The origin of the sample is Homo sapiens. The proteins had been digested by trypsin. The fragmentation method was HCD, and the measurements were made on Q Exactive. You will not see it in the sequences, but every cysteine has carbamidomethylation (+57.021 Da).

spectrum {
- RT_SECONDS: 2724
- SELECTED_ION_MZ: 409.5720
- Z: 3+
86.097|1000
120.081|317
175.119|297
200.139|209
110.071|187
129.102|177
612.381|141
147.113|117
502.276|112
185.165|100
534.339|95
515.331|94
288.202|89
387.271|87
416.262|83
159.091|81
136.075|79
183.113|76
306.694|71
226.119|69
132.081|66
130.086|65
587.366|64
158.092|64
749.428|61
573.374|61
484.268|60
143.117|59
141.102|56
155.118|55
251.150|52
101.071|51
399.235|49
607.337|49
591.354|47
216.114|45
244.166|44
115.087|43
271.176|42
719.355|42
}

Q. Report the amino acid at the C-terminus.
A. Arginine (R).

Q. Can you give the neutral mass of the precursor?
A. The m/z less the proton mass (1.00728), all multiplied by 3, is 1225.694 Da.

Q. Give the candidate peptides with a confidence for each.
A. {"NILHSFVQLR": "confident, 99%"}

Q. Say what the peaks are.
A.
y1+ 175.12
y2+ 288.20
y3+ 416.26
y4+ 515.33
y6+ 749.43
y1-NH3+ 158.09
y2-NH3+ 271.18
y3-NH3+ 399.24
a2+ 200.14
internal LH 251.15
L/I immonium 86.10
Q immonium 101.07
H immonium 110.07
F immonium 120.08